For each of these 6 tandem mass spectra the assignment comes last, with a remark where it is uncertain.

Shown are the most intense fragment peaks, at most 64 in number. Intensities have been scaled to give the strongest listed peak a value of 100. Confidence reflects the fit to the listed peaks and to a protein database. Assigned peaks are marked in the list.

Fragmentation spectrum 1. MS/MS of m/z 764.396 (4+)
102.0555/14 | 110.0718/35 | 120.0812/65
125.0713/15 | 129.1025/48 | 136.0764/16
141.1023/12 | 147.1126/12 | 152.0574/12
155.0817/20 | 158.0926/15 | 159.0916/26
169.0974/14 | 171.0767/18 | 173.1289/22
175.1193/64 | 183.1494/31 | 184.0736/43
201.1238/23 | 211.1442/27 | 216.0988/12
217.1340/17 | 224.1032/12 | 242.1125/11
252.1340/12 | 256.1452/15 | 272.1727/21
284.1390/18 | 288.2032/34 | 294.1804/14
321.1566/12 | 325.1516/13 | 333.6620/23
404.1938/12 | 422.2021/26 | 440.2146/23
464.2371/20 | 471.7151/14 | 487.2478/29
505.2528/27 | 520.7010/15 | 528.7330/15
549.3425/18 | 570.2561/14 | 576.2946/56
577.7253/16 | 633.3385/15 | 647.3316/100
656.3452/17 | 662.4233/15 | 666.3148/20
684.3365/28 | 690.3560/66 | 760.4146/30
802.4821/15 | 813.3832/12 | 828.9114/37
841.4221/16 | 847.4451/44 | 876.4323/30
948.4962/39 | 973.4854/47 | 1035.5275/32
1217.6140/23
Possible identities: no confident match

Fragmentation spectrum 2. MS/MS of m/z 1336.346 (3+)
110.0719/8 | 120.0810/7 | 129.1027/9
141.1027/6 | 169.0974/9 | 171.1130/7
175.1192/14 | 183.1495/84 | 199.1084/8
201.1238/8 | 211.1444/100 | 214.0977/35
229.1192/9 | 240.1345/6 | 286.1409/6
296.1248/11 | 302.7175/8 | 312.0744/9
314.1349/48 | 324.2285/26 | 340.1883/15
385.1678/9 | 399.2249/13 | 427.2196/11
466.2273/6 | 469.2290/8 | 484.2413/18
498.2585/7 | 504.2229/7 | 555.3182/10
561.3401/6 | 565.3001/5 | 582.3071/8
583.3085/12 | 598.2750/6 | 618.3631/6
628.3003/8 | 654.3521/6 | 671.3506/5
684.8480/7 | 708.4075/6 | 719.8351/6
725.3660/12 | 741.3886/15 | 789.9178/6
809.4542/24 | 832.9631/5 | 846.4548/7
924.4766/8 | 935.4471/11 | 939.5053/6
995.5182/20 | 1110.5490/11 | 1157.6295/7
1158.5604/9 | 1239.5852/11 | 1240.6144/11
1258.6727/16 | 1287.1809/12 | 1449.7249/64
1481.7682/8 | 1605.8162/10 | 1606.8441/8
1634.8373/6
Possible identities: unknown

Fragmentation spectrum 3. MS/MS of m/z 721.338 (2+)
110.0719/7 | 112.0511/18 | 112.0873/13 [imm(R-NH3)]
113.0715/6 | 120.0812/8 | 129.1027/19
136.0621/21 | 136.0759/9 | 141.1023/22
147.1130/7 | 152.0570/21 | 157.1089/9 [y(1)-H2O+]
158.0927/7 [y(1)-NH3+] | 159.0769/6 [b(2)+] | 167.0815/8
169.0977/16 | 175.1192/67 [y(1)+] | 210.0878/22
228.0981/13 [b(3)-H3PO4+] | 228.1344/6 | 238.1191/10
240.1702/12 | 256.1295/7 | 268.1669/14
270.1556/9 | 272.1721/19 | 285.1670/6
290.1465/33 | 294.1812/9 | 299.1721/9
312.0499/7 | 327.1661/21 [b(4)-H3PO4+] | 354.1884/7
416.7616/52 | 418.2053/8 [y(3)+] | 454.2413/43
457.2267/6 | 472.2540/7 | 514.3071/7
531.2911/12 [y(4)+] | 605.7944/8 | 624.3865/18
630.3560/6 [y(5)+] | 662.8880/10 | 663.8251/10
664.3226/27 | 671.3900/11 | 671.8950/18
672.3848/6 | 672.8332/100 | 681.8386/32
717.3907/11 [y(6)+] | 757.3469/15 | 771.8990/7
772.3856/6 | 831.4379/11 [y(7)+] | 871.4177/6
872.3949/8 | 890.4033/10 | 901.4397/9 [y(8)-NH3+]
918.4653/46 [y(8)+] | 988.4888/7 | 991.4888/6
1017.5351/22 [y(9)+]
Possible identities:
1. ASS(ph)VVSNSVLNER - probable, 90%
2. AS(ph)SVVSNSVLNER - unlikely, 5%
Same sequence; the site is what is uncertain.
Elemental formula: C55H97N18O25P
Bonds covered: 9 of 12

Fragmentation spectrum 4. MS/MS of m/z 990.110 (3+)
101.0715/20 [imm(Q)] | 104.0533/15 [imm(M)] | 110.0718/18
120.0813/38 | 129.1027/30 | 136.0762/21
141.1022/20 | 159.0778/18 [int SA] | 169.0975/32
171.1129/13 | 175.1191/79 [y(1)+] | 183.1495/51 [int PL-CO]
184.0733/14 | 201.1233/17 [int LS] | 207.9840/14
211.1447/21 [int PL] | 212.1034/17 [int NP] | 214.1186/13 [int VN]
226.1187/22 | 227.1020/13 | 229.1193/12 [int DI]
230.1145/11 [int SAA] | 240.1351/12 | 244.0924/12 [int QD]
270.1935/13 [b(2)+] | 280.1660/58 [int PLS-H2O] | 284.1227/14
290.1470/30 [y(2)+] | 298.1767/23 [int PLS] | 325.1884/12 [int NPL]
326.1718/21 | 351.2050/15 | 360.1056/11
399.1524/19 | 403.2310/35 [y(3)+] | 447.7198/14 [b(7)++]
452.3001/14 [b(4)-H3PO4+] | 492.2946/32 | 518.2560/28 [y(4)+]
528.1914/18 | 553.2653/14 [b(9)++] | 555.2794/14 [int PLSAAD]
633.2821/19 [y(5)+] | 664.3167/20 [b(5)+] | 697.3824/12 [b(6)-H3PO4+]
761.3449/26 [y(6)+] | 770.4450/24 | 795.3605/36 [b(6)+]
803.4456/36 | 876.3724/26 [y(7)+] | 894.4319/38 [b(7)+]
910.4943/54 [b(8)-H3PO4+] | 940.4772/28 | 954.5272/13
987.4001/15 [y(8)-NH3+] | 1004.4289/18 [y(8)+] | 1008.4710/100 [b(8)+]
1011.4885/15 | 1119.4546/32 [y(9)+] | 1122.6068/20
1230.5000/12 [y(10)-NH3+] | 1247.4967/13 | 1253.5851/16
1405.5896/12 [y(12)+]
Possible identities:
1. RLS(ph)LNMVNPLSAADSAQDQDQDDIDR with an M+1 precursor - confident, 99%
Elemental formula: C116H192N37O50PS
Bonds covered: 16 of 25

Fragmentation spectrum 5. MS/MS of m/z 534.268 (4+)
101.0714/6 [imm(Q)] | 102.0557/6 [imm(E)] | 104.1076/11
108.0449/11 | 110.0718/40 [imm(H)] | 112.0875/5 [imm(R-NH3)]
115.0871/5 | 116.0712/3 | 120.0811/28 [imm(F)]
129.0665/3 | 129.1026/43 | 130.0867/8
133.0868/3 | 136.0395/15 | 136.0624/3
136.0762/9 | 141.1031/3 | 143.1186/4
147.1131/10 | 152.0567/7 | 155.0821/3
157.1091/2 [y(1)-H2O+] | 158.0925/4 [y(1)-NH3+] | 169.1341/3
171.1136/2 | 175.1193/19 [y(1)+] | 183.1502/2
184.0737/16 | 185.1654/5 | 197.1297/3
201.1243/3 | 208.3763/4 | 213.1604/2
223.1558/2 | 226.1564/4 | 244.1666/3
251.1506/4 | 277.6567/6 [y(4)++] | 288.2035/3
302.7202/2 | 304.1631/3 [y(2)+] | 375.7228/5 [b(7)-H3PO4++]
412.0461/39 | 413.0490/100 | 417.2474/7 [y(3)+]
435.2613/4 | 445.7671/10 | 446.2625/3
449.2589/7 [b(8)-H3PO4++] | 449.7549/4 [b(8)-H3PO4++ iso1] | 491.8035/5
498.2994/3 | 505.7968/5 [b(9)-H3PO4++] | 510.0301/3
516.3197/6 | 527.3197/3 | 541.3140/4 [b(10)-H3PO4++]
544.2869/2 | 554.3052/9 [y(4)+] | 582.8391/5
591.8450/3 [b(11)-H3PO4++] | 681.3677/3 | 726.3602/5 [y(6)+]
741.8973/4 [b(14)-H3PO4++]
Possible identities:
1. RAS(ph)RPLSFIATQGDHLER - possible, 60%
2. RASRPLS(ph)FIATQGDHLER - unlikely, 35%
Same sequence; the site is what is uncertain.

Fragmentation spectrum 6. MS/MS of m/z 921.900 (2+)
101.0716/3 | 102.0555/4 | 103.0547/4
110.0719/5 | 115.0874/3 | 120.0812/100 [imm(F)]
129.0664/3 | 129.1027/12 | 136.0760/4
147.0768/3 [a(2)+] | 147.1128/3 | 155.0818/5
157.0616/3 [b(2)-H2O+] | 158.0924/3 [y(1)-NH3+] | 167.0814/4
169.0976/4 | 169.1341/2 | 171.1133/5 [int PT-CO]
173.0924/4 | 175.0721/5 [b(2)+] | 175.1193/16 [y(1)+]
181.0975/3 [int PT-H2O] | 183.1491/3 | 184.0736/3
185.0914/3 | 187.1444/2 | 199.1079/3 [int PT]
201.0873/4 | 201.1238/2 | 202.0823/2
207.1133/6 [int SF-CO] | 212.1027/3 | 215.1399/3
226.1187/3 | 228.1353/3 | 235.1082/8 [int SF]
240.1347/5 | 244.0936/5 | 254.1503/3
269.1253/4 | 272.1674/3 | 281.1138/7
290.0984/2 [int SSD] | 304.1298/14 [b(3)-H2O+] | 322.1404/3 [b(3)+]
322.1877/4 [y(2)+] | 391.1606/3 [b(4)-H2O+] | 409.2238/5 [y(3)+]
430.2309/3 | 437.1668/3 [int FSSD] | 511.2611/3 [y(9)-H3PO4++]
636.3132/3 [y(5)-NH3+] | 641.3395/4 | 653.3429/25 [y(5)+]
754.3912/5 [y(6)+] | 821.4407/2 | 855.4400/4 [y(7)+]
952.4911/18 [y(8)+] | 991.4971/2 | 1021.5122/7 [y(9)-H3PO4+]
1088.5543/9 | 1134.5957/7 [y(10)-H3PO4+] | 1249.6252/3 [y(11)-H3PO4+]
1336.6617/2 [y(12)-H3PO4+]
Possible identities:
1. SSFSSDLS(ph)PTTPFSFR - confident, 99%
Elemental formula: C79H116N19O30P
Bonds covered: 9 of 15

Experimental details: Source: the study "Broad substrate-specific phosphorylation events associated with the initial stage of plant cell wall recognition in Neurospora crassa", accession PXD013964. The sample is from Neurospora crassa. These spectra were measured on Q Exactive.